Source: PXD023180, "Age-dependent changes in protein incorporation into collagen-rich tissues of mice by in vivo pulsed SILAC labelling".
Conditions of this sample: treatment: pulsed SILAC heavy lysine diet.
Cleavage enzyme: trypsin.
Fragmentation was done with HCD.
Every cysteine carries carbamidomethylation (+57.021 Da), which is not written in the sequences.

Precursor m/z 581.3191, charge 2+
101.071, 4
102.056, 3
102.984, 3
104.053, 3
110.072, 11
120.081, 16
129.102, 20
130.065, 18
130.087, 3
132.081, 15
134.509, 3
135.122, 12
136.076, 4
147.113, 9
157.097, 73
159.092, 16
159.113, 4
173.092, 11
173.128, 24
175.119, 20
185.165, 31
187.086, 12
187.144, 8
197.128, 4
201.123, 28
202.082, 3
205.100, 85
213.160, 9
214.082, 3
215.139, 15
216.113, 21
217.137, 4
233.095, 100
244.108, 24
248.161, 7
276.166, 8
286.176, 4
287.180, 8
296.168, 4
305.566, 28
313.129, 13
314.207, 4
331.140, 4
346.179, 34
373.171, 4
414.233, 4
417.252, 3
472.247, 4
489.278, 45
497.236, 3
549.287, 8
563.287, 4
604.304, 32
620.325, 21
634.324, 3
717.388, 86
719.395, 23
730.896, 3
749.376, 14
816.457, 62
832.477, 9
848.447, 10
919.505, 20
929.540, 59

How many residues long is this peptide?
10 residues in total.

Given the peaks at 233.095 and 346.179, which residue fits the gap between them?
The interval measures 113.084 and matches leucine or isoleucine (L/I), residue mass 113.084.

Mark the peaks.
175.119	y1
276.166	y2
489.278	y4
604.304	y5
717.388	y6
816.457	y7
929.540	y8
233.095	b2
346.179	b3
472.247	y4-17
205.100	a2
173.128	internal VT-28
185.165	internal LV-28
201.123	internal VT
213.160	internal LV
104.053	M immonium

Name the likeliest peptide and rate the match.
TMLVIDNVTR
Probability correct: 99%
Could also be: none in contention

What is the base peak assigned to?
The signal at m/z 233.095 is annotated b2: the first 2 residues (TM), charge 1+.

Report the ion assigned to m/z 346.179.
The signal at m/z 346.179 is annotated b3: the first 3 residues (TML), charge 1+.